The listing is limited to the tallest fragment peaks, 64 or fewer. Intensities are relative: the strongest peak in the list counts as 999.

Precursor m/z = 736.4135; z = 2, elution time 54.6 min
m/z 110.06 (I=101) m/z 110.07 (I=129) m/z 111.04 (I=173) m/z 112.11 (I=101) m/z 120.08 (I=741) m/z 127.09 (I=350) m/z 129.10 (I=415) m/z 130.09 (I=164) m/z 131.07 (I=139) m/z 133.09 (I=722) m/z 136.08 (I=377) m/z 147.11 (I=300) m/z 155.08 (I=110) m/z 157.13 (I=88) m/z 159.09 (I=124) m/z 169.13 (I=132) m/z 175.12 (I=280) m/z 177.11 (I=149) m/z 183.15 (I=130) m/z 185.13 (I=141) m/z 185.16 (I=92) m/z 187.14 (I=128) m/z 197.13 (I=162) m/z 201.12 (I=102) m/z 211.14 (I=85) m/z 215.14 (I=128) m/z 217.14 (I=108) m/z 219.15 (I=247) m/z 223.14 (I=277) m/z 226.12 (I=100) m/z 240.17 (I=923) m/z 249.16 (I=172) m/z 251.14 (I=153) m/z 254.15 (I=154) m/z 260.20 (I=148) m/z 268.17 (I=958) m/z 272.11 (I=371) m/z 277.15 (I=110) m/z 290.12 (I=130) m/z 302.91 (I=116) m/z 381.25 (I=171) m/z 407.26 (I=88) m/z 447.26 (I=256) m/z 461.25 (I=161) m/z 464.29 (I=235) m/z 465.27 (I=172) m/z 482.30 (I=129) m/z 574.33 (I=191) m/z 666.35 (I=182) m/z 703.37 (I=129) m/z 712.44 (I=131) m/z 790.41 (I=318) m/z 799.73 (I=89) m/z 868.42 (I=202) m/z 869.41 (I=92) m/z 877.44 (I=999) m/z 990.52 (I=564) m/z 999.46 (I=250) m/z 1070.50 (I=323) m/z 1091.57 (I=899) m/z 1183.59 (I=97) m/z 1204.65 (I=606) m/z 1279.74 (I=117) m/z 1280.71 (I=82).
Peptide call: [Delta:H(2)C(2)]-QLLTLSSELSQAR
How sure: highly likely, 85%
PTMs: an acetaldehyde adduct on the N-terminus; Theoretical neutral mass: 1470.8042 Da; Share of listed intensity explained: 49%; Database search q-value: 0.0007
Matched peaks: 127.09 a1, 155.08 b1, 175.12 y1, 187.14 LT-CO internal, 197.13 LT-H2O internal, 201.12 LS internal, 215.14 LT internal, 240.17 a2, 251.14 b2-NH3, 268.17 b2, 381.25 b3, 461.25 y4, 464.29 b4-H2O, 465.27 b4-NH3, 482.30 b4, 574.33 y5, 703.37 y6, 790.41 y7, 877.44 y8, 990.52 y9, 1091.57 y10, 1204.65 y11

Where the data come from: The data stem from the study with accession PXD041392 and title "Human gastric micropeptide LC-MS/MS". Organism: Homo sapiens. Recorded for this sample: extract: 3-10 kDa ultrafiltration fraction. Digestion was done with trypsin. Instrument and fragmentation method: Orbitrap Fusion Lumos, HCD.